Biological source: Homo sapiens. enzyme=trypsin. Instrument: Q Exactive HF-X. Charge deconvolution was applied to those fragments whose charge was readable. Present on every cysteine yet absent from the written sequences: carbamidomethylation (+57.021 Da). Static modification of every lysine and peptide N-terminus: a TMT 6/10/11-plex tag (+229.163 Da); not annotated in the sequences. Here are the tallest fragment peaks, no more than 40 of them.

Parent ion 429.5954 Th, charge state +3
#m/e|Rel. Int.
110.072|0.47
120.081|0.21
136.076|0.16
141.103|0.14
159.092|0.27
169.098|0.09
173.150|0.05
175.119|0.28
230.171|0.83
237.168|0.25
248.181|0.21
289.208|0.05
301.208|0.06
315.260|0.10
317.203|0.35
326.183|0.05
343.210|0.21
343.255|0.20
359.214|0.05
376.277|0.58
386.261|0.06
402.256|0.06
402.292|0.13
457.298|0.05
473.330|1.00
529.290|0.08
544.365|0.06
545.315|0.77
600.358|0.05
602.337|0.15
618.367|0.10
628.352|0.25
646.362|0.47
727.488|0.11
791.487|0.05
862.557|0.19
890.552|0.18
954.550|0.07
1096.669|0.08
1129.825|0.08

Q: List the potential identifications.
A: LSDTPAPK
Match probability: 99%

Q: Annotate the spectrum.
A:
| m/z | ion |
|---|---|
| 141.10 | internal-PA-CO |
| 169.10 | internal-PA |
| 230.17 | intact tag |
| 237.17 | y2^2+ |
| 315.26 | a1 |
| 343.26 | b1 |
| 376.28 | y1 |
| 402.29 | a2 |
| 473.33 | y2 |
| 544.37 | y3 |
| 545.32 | b3 |
| 618.37 | a4 |
| 628.35 | b4-H2O |
| 646.36 | b4 |